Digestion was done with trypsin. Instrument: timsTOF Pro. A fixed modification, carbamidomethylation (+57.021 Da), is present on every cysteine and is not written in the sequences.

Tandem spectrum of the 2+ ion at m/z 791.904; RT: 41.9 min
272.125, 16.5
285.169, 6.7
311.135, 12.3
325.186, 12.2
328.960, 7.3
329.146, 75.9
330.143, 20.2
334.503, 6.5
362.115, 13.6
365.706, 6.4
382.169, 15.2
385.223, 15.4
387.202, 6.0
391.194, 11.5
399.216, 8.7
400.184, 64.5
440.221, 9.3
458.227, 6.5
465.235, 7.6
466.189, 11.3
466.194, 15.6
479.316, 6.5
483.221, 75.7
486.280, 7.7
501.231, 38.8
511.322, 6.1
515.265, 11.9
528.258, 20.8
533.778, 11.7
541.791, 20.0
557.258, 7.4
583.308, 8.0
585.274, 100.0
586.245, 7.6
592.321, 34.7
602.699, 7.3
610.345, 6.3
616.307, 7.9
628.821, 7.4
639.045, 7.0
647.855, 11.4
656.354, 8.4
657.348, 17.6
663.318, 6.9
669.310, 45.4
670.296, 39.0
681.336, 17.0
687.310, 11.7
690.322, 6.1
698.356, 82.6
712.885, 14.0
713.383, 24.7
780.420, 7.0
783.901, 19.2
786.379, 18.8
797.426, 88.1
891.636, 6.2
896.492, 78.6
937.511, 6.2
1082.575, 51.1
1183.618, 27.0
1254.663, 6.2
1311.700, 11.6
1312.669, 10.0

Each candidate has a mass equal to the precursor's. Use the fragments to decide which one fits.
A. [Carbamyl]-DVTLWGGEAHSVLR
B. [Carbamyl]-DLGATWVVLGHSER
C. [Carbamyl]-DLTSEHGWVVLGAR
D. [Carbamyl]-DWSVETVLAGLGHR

Candidate B, [Carbamyl]-DLGATWVVLGHSER. Totals of matched b and y ions: 1 for A, 21 for B, 4 for C and 2 for D.

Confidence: 0.90
Peak annotations:
272.13 b2
311.14 b3-H2O
329.15 b3
382.17 b4-H2O
385.22 int(WVV)
387.20 int(TWV)
391.19 y3
399.22 y7++
400.18 b4
483.22 b5-H2O
501.23 b5
528.26 y4
541.79 y9++
583.31 y10-H2O++
585.27 y5
592.32 y10++
656.35 y12++
681.34 y6-NH3
687.31 b6
698.36 y6
712.89 y13++
786.38 b7
797.43 y7
896.49 y8
1082.58 y9
1183.62 y10
1254.66 y11
1311.70 y12